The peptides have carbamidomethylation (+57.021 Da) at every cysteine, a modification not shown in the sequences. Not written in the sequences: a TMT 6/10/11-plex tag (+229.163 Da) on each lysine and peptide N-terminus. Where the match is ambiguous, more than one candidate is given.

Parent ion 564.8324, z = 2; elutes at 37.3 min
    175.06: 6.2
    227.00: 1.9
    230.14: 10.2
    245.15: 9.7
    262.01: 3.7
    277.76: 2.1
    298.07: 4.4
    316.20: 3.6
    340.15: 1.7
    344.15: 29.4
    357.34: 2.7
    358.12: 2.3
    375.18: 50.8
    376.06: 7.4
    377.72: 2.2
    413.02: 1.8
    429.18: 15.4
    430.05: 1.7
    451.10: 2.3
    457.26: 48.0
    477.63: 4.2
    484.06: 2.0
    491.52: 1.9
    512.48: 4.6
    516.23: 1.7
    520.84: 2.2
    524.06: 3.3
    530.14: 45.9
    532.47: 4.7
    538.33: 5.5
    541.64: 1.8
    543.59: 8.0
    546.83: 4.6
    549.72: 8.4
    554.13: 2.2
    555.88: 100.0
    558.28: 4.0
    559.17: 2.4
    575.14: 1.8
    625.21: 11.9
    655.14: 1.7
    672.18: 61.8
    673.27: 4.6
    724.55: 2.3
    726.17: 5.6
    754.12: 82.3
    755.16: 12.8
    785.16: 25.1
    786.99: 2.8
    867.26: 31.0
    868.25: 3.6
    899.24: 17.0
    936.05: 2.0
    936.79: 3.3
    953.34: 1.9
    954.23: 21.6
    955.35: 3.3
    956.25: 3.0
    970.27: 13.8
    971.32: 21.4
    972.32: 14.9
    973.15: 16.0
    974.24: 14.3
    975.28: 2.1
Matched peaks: y1 175.06 | y2 262.01 | y3 375.18 | y6 672.18 | y7 785.16 | b1 344.15 | b2 457.26 | b3 554.13 | b4 625.21 | b5 754.12 | b6 867.26 | b7 954.23 | a1 316.20 | a2 429.18 | parent-18(2+) 555.88 | y3 M+1 376.06 | y6 M+1 673.27 | b5 M+1 755.16 | b6 M+1 868.25 | b7 M+1 955.35
Best match: NLPAEISR
Reliability: 0.99
Formula: C46[13C]4H86N13[15N]O15
Precursor mass error: +0.1 ppm
Intensity explained: 66%

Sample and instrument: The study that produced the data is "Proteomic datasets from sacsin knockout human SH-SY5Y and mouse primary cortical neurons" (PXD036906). Sample source (organism): Mus musculus. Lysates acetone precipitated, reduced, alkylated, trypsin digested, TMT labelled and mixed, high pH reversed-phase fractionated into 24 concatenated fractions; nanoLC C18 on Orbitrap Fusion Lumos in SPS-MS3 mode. The protein sample was treated with trypsin for digestion. The spectra were recorded with CID fragmentation. Low-resolution MS/MS; allow 0.5 m/z on fragment masses.